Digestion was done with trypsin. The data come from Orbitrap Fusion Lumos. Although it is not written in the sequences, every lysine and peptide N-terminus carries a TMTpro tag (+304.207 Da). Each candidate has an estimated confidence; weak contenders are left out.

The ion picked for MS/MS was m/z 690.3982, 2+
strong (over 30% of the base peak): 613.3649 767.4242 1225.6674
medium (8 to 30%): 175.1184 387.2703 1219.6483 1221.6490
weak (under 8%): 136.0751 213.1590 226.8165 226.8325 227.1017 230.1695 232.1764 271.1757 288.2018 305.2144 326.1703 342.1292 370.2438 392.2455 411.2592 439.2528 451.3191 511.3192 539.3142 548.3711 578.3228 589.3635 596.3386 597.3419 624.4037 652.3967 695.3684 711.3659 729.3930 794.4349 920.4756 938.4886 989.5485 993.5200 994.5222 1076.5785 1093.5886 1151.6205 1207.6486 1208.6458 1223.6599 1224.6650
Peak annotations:
mz,ion
175.1184,y1
288.2018,y2
387.2703,y3
613.3649,y5
392.2455,b1
539.3142,b2
652.3967,b3
767.4242,b4
993.5200,b6
271.1757,y2-NH3
370.2438,y3-NH3
596.3386,y5-NH3
711.3659,y6-NH3
511.3192,a2
624.4037,a3
213.1590,int. VL
227.1017,int. PE
326.1703,int. IDP
342.1292,int. DPE
439.2528,int. PEVL
305.2144,tag ion
Sequence: SFIDPEVLR (confident, 99%)
Mods: only the fixed ones; Molecular formula: C57[13C]7H103N13[15N]2O18; Mass error: +2.7 ppm; Share of listed intensity explained: 62%; Cleavages seen: 7 of 8; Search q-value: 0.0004; Residues whose order the peaks leave open: P5-E6